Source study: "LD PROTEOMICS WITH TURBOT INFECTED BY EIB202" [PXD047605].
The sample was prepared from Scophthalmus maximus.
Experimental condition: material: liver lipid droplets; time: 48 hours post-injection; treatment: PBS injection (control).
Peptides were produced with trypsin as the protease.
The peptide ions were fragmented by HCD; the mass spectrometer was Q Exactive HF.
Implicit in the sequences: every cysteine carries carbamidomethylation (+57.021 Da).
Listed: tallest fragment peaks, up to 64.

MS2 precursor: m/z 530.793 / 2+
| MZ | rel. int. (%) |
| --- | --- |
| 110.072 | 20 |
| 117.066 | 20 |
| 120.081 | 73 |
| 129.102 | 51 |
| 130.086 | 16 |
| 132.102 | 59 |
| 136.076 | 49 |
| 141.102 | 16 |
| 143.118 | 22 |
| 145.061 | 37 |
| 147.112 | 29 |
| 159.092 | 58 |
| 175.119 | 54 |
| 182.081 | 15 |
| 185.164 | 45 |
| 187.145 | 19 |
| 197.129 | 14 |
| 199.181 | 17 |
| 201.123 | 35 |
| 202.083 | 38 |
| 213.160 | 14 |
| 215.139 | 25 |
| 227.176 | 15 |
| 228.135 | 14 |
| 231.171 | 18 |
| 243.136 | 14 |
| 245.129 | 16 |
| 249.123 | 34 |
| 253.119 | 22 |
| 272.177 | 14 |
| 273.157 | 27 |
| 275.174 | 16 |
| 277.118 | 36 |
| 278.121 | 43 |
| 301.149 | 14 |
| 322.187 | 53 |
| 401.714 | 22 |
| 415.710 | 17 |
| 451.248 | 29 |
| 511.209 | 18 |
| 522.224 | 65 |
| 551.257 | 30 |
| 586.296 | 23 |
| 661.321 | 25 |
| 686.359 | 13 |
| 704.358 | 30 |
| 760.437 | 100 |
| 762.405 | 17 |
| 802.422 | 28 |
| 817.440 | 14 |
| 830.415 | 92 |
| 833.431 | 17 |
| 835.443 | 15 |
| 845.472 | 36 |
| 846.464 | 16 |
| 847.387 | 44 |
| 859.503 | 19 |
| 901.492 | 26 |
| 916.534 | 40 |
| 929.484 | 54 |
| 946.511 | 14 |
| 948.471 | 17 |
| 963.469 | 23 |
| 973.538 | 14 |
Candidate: SGGVERPFVL (prob. 99%)
Mods: none; Share of listed intensity explained: 37%; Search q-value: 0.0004; Observed mass: 1059.571 Da; Peptide ends: one end was not made by the enzyme; Stretches of unproven order: E5-R6, P7-F8
Ion assignments: 117.07 (a2), 120.08 (imm F), 132.10 (y1), 145.06 (b2), 202.08 (b3), 213.16 (y2-18), 231.17 (y2), 273.16 (a4), 301.15 (b4), 415.71 (b8(2+)), 586.30 (b6), 760.44 (y6), 802.42 (a8), 830.42 (b8), 859.50 (y7), 901.49 (a9), 916.53 (y8), 929.48 (b9), 973.54 (y9)